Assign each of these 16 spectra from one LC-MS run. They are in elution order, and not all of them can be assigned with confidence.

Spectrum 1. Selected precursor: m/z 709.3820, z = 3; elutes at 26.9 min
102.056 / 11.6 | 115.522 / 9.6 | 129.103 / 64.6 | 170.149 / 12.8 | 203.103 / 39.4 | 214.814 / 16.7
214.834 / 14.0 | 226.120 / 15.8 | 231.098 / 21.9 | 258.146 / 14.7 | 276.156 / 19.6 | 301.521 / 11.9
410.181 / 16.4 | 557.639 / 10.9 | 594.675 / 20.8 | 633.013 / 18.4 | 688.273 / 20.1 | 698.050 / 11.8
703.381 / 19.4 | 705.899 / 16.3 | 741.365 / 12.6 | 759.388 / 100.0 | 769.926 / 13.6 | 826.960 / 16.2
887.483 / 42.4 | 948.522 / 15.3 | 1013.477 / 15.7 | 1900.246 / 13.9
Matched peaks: 276.156 = y2 +EK, 203.103 = y3(2+) +E, 759.388 = y6 +PEK, 887.483 = y7 +K, 705.899 = y12(2+), 826.960 = y14(2+) +NK, 948.522 = y16(2+) +DK, 231.098 = b2 +TE, 129.103 = y1-18, 258.146 = y2-18, 703.381 = prec-18(3+), 102.056 = imm(E)
Candidate: TEDKNKPAE(+14.02)VIKPEKEEK, 0.30

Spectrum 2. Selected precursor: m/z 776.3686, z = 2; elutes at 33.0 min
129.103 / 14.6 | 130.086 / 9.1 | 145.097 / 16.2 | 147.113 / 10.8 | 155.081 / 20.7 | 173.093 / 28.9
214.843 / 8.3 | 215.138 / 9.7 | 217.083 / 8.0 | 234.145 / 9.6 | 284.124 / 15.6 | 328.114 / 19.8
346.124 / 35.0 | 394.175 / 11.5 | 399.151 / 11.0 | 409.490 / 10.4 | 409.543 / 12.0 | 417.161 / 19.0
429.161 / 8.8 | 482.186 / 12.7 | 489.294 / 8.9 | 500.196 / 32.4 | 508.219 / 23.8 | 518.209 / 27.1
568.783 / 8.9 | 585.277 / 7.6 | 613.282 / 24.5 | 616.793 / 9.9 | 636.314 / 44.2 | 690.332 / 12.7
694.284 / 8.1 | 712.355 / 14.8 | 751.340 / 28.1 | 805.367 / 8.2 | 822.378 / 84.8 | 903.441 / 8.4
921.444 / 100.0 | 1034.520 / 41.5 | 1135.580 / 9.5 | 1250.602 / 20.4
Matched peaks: 147.113 = y1 +K, 234.145 = y2 +S, 1034.520 = y9, 1135.580 = y10 +T, 1250.602 = y11 +D, 690.332 = y12(2+) +E, 173.093 = b2 +AT, 417.161 = b4 +ED, 518.209 = b5 +T, 129.103 = y1-18, 130.086 = y1-17, 616.793 = y11-18(2+), 155.081 = b2-18, 284.124 = b3-18, 399.151 = b4-18, 500.196 = b5-18, 145.097 = a2, 328.114 = int. TED-18, 346.124 = int. TED
Candidate: ATEDTVVADKNC(+71.04)SK, 0.35

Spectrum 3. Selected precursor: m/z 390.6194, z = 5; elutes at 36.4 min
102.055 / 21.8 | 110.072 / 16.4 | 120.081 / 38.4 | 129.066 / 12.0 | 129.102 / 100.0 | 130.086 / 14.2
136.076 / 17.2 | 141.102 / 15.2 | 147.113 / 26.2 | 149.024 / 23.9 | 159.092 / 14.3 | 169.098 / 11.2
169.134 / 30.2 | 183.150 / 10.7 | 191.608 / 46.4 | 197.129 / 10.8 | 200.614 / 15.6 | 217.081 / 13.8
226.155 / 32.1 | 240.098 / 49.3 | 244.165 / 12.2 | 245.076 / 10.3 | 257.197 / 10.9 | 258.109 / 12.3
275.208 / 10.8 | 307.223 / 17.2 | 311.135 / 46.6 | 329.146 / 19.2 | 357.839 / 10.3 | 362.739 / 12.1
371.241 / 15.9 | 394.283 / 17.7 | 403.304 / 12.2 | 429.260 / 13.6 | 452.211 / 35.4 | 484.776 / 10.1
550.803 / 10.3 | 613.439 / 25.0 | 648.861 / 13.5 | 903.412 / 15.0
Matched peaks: 147.113 = y1 +K, 275.208 = y2 +K, 613.439 = y5 +PVK(+14.02), 307.223 = y5(2+), 429.260 = y7(2+) +DE, 550.803 = y10(2+) +GGE, 648.861 = y12(2+) +PV, 258.109 = b2 +EQ, 329.146 = b3 +A, 129.102 = y1-18, 130.086 = y1-17, 257.197 = y2-18, 362.739 = y6-18(2+), 484.776 = y8-18(2+), 240.098 = b2-18, 311.135 = b3-18, 102.055 = a1
Candidate: EQAVPKPVGGEDEPVK(+14.02)KK, 0.25

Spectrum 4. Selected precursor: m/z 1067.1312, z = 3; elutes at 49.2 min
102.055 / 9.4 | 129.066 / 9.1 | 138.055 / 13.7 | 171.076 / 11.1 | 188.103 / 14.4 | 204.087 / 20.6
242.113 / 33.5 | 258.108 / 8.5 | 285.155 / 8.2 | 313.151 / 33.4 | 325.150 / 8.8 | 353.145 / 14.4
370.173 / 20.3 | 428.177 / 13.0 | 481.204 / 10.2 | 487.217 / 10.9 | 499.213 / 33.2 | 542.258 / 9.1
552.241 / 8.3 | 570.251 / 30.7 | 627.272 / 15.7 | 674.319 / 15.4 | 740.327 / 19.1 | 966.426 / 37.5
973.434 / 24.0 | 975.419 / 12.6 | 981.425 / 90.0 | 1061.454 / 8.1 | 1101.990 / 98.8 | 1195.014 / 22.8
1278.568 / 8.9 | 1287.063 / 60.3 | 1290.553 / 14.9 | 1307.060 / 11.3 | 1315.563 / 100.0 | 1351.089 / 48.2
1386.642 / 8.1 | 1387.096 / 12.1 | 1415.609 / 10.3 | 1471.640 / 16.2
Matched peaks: 674.319 = y7, 973.434 = y10 +P(+15.99)GE, 487.217 = y10(2+), 966.426 = y19(2+), 1101.990 = y22(2+) +P(+15.99)GT, 1195.014 = y24(2+) +GE, 1287.063 = y26(2+) +PS, 1315.563 = y27(2+) +G, 1351.089 = y28(2+) +A, 1471.640 = y31(2+) +P(+15.99)GA, 981.425 = y31(3+), 129.066 = b2 +AG, 258.108 = b3 +E, 428.177 = b5 +P(+15.99)G, 499.213 = b6 +A, 570.251 = b7 +A, 627.272 = b8 +G, 1307.060 = y27-17(2+), 353.145 = b4-18, 481.204 = b6-18, 552.241 = b7-18, 542.258 = a7, 1061.454 = prec-17(3+), 171.076 = int. P(+15.99)G, 242.113 = int. P(+15.99)GA, 313.151 = int. P(+15.99)GAA, 370.173 = int. P(+15.99)GAAG, 102.055 = imm(E)
Candidate: AGEP(+15.99)GAAGPSGEP(+15.99)GTP(+15.99)GERGEP(+15.99)GFP(+15.99)GEGGSP(+15.99)GQR, 0.40

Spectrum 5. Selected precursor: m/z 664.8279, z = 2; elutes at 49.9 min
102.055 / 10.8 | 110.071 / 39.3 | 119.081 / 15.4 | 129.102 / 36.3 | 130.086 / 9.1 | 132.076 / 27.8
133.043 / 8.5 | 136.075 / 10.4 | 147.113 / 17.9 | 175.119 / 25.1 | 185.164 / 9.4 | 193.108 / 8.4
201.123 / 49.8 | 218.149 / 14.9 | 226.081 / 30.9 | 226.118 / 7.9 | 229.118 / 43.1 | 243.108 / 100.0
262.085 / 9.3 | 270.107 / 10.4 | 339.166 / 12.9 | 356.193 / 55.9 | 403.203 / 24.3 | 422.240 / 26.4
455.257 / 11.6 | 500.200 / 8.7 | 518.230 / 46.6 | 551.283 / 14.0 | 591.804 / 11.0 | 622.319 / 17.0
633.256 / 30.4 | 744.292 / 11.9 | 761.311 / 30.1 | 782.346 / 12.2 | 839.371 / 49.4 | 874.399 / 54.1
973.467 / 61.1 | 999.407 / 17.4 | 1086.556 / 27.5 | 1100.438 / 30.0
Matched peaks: 175.119 = y1 +R, 403.203 = y3 +NN, 518.230 = y4 +D, 633.256 = y5 +N(+0.98), 761.311 = y6 +Q, 874.399 = y7 +I, 973.467 = y8 +V, 1086.556 = y9 +I, 243.108 = b2 +NQ, 356.193 = b3 +I, 455.257 = b4 +V, 744.292 = y6-17, 226.081 = b2-17, 339.166 = b3-17
Candidate: NQIVIQN(+0.98)DNNR, 0.99
Formula: C53H89N19O21 | Monoisotopic mass: 1327.6480 Da | Backbone bonds with an ion: 8 of 10 | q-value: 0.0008 | Protein match: Uncharacterized protein (DPMN_156142, A0A9D4FP92) | Residues the ladder does not order: N1-Q2

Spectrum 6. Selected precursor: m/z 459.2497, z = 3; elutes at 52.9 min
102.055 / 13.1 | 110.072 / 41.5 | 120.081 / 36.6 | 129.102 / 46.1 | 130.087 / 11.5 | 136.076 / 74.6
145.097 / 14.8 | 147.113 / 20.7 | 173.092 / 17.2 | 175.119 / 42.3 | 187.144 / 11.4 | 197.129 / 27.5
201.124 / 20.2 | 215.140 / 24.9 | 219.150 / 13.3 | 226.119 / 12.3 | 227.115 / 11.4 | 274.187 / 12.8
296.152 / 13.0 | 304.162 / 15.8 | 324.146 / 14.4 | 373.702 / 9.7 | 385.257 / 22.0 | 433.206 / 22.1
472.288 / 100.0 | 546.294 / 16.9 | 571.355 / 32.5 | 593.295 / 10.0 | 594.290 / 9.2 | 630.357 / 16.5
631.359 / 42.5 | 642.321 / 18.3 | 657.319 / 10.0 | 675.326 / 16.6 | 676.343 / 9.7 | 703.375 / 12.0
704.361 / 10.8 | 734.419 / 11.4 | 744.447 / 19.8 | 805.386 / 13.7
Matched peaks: none made
Candidate: unassigned

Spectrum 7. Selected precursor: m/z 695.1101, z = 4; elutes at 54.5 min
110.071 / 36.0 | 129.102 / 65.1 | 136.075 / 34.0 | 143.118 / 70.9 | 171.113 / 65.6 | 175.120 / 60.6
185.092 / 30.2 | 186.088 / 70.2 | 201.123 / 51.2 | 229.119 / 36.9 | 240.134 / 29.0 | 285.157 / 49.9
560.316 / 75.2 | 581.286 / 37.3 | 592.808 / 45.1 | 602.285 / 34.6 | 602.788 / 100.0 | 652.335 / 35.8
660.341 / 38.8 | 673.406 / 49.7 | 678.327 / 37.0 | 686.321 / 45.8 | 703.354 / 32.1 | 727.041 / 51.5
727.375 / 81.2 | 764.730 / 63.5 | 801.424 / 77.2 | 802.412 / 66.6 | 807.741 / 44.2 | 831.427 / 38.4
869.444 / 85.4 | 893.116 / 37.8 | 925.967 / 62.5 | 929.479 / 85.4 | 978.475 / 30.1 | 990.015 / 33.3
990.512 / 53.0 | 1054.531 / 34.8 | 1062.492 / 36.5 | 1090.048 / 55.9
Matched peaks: 175.120 = y1 +R, 560.316 = y5, 673.406 = y6 +L, 925.967 = y16(2+), 990.015 = y17(2+) +K, 660.341 = y17(3+), 1054.531 = y18(2+) +E, 703.354 = y18(3+), 1090.048 = y19(2+) +A, 727.041 = y19(3+), 764.730 = y20(3+) +L, 807.741 = y21(3+) +E, 831.427 = y22(3+) +A, 869.444 = y23(3+) +N, 893.116 = y24(3+) +A, 171.113 = b2 +VA, 285.157 = b3 +N, 581.286 = b6-17, 652.335 = b7-17, 143.118 = a2, 186.088 = int. AN, 201.123 = int. LS, 110.071 = imm(H), 727.375 = y19(3+) 13C, 990.512 = y17(2+) 13C
Candidate: VANAELAEKNNNLERENGHLSGQLR with an M+1 precursor, 0.99
Formula: C114H190N40O41 | Monoisotopic mass: 2775.4012 Da | Backbone bonds with an ion: 12 of 24 | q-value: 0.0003 | Protein match: Paramyosin (DPMN_112278, A0A9D4QQI0) | Residues the ladder does not order: N10-H19, S21-L24

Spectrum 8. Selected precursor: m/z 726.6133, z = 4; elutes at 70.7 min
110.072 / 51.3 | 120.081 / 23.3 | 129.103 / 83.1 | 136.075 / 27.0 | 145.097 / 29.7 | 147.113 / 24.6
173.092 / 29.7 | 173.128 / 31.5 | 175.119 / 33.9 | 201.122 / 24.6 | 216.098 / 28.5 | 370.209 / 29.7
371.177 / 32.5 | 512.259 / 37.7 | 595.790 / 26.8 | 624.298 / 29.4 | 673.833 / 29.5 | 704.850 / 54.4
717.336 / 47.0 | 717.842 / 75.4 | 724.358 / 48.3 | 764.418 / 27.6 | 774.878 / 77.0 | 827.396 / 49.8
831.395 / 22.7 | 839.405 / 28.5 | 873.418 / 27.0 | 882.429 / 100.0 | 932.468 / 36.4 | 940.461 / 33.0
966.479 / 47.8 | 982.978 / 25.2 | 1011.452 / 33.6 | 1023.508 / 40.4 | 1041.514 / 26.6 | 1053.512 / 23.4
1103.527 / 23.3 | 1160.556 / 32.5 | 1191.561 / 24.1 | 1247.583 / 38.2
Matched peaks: none made
Candidate: none found

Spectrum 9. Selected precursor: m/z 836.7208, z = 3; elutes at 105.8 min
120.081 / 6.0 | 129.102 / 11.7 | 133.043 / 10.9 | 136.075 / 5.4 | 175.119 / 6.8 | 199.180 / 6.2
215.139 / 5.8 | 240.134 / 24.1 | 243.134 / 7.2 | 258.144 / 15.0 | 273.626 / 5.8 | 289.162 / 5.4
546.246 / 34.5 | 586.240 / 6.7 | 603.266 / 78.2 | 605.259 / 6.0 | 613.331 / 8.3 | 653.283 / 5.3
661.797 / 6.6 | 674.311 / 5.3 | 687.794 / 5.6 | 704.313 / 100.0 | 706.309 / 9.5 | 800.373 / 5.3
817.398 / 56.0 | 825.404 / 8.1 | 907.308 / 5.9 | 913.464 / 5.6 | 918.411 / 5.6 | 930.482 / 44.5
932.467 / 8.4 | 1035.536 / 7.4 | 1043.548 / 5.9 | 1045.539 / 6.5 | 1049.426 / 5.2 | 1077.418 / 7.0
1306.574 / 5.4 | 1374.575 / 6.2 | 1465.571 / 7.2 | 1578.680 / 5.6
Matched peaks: 175.119 = y1 +R, 289.162 = y3 +GG, 546.246 = y5 +PC(+57.02), 273.626 = y5(2+), 603.266 = y6 +G, 258.144 = b3 +GSI, 674.311 = b7, 586.240 = y6-17, 240.134 = b3-18, 133.043 = imm(C(cam))
Candidate: GSIMGLDKEGADDC(+57.02)ILLN(+0.98)GPC(+57.02)GGR with an M+2 precursor, 0.85
Formula: C101H168N30O38S3 | Monoisotopic mass: 2505.1298 Da | Backbone bonds with an ion: 6 of 23 | Protein match: Uncharacterized protein (DPMN_097920, A0A9D4LBC7) | Residues the ladder does not order: G1-I3, M4-D7, K8-N18, P20-C21

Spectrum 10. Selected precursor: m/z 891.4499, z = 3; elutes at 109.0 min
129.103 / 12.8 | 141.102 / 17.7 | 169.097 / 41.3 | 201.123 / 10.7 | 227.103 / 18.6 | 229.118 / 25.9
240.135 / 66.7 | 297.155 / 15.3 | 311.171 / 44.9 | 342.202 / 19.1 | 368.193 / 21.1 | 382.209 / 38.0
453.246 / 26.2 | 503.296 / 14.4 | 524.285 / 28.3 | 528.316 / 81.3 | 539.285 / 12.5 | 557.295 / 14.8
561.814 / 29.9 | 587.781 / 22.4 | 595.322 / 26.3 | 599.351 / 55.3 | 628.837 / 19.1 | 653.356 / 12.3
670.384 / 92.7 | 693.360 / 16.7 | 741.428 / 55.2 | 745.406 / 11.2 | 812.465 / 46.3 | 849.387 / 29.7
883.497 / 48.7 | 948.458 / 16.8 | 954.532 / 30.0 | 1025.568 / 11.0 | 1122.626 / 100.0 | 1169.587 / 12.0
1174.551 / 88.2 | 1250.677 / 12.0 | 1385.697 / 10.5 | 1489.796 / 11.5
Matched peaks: 503.296 = y4, 849.387 = y7 +C(+57.02)AD, 948.458 = y8 +V, 1174.551 = y10 +PE, 587.781 = y10(2+), 628.837 = b12(2+), 1385.697 = b13 +E, 693.360 = b13(2+)
Candidate: KTGAHYVIDSIAELPEVC(+57.02)ADINSR(+14.02), 0.25 / KTGAHYVIDSIAELPEVC(+57.02)AD(+14.02)INSR, 0.15

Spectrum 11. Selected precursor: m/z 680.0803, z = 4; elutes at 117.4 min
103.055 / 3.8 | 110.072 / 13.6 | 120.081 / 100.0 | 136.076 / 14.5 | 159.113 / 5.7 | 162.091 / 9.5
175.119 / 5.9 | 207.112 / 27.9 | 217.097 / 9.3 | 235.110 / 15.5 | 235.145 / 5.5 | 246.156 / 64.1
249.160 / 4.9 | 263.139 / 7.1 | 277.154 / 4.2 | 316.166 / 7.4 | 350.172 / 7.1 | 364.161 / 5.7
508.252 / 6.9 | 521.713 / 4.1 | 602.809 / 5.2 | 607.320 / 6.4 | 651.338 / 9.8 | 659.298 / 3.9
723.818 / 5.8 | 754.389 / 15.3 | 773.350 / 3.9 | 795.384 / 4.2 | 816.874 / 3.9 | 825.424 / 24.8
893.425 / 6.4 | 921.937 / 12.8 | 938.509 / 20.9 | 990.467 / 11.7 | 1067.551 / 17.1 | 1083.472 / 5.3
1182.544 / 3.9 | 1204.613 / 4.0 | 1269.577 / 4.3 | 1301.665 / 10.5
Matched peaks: 175.119 = y1 +R, 246.156 = y2 +A, 508.252 = y4 +FD, 607.320 = y5 +V, 754.389 = y6 +F, 825.424 = y7 +A, 1067.551 = y9 +E(+14.02)V, 1204.613 = y10 +H, 602.809 = y10(2+), 1301.665 = y11 +P, 651.338 = y11(2+), 816.874 = b14-18(2+), 235.145 = int. VY-28, 249.160 = int. YL-28, 263.139 = int. VY, 277.154 = int. YL, 364.161 = int. EPH, 110.072 = imm(H), 120.081 = imm(F), 136.076 = imm(Y)
Candidate: FTVYLQHGPEDEPHE(+14.02)VAFVFDAR, 0.25

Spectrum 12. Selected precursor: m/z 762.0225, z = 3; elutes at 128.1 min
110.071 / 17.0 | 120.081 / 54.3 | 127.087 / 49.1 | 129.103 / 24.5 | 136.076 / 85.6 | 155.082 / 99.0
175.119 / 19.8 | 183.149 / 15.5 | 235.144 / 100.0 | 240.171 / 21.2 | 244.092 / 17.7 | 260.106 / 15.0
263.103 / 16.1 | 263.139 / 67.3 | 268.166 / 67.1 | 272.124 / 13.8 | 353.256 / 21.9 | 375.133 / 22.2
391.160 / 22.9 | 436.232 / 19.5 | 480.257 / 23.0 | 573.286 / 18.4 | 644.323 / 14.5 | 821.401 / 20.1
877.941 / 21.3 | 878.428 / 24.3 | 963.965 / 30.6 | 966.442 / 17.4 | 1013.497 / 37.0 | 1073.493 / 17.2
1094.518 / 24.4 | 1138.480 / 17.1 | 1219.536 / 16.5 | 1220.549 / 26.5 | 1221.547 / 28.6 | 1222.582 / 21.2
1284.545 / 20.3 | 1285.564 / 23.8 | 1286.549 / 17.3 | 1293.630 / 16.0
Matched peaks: 175.119 = y1 +R, 436.232 = y3 +FN, 573.286 = y4 +H, 644.323 = y5 +A, 155.082 = b2 +GP, 268.166 = b3 +L, 127.087 = a2, 240.171 = a3, 375.133 = int. MQD, 391.160 = int. QDF, 110.071 = imm(H), 120.081 = imm(F), 136.076 = imm(Y)
Candidate: GPLLMQDFVYTDEMAHFNR, 0.75 / GPLLMQDFVFTDEM(+15.99)AHFNR, 0.05

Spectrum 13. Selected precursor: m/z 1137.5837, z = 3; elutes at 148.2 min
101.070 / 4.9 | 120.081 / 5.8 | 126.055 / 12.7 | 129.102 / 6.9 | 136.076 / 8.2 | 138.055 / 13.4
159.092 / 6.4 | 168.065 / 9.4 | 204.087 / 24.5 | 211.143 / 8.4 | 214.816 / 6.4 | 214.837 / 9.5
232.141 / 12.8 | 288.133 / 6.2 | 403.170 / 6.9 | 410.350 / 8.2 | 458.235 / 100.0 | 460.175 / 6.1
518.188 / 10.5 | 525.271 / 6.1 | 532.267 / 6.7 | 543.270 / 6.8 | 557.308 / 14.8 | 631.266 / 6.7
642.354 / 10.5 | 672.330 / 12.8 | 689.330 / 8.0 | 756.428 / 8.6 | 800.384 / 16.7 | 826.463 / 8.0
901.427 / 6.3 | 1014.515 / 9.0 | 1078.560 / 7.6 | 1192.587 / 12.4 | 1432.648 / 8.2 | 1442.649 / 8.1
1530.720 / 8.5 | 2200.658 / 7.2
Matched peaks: 232.141 = y2 +GR, 458.235 = y4 +PE, 557.308 = y5 +V, 672.330 = y6 +D, 800.384 = y7 +Q, 1014.515 = y9 +TL, 543.270 = b5, 642.354 = b6 +V, 826.463 = b8 +LA, 525.271 = b5-18, 211.143 = int. PL, 101.070 = imm(Q), 136.076 = imm(Y)
Candidate: DKDIAVLAYSPLQQGLLSGNYM(+15.99)TLQDVPEGR with an M+3 precursor, 0.80 / DKDIAVLAYSP(+15.99)LQQGLLSGNYMTLQDVPEGR with an M+3 precursor, 0.05

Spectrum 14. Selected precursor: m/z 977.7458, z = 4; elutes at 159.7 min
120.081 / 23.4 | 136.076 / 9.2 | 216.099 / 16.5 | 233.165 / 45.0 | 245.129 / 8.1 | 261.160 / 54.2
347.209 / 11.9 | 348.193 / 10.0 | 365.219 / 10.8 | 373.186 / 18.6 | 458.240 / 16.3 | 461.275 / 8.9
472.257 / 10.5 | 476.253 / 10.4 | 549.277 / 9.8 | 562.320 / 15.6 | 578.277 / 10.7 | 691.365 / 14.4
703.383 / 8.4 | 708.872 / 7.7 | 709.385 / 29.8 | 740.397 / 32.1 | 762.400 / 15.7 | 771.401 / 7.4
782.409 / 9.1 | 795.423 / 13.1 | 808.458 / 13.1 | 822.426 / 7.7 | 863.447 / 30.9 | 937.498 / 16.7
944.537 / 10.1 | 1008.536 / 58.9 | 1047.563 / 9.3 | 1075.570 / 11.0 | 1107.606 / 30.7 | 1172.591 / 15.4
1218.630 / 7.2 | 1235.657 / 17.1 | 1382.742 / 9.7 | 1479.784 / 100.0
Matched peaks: 578.277 = y5, 691.365 = y6 +L, 762.400 = y7 +A, 863.447 = y8 +T, 1047.563 = y10 +AI, 1172.591 = y22(2+), 703.383 = b7, 944.537 = b9 +IQ, 1075.570 = b10 +M, 708.872 = b13(2+) +LNN, 782.409 = b14(2+) +F, 373.186 = y7-17(2+), 822.426 = b15-17(2+), 472.257 = int. VIQM, 549.277 = int. PSNLH, 120.081 = imm(F)
Candidate: AAIPNHVIQMLNNFPSNLHPMSQFSAAITALNTESK with an M+1 precursor, 0.90
Formula: C172H272N48O52S2 | Monoisotopic mass: 3905.9557 Da | Backbone bonds with an ion: 10 of 35 | Residues the ladder does not order: A1-V7, I8-Q9, L11-N13, P15-A26, A27-I28, N32-K36

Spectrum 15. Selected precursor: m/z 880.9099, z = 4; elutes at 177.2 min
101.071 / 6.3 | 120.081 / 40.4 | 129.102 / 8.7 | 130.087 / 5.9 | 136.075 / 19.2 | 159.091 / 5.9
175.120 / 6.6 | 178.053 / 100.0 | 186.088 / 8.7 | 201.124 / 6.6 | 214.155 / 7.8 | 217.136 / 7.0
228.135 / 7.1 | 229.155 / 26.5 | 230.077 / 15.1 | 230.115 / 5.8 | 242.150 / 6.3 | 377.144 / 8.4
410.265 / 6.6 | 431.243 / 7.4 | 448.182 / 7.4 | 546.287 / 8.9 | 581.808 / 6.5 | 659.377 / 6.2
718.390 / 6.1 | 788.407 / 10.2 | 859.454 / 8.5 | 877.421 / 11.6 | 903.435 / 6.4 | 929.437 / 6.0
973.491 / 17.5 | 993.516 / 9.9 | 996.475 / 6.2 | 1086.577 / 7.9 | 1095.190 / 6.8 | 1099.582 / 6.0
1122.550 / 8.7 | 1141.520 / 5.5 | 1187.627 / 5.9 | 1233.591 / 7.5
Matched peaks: 431.243 = y3 +FHK, 718.390 = y6 +SSI, 993.516 = y8 +FQ, 1122.550 = y9 +E, 903.435 = y15(2+), 230.077 = b2 +N(+0.98)N, 377.144 = b3 +F, 448.182 = b4 +A, 129.102 = y1-18, 130.087 = y1-17, 1233.591 = y10-17, 242.150 = int. ALG, 101.071 = imm(Q), 120.081 = imm(F), 136.075 = imm(Y)
Candidate: N(+0.98)NFALGYSADDFTLNANVNDLQEFQSSIFHK, 0.45 / NN(+0.98)FALGYSADDFTLNANVNDLQEFQSSIFHK, 0.40
Protein match: Voltage-dependent anion-selective channel protein 2 (DPMN_181893, A0A9D4DEK2)

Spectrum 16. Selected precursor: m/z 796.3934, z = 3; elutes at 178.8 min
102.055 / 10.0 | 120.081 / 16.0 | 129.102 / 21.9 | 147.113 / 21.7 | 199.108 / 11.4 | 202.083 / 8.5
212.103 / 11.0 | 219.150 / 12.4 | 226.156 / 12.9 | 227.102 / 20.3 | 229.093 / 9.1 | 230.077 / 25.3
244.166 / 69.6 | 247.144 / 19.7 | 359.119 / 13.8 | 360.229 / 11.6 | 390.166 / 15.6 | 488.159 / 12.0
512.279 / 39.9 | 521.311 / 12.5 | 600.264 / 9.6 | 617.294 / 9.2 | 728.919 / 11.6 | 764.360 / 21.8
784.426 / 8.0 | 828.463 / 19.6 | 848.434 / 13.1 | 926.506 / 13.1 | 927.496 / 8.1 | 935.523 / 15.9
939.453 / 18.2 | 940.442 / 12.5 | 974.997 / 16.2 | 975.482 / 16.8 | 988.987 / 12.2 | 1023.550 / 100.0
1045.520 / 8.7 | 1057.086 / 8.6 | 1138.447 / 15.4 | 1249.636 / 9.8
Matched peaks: none made
Candidate: no reliable match

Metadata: The biological source of the sample is Dreissena rostriformis bugensis. Quagga mussels (Dreissena bugensis) were exposed for nine days to microplastic particles of polyamide, polyethylene terephthalate, polystyrene or polylactic acid, or to ground mussel shell as a natural particle control. Behaviour, antioxidant enzyme activity and the digestive gland proteome were compared between exposure groups. The sample: material: digestive gland. Proteins were digested with trypsin. Spectra were acquired on Q Exactive HF-X.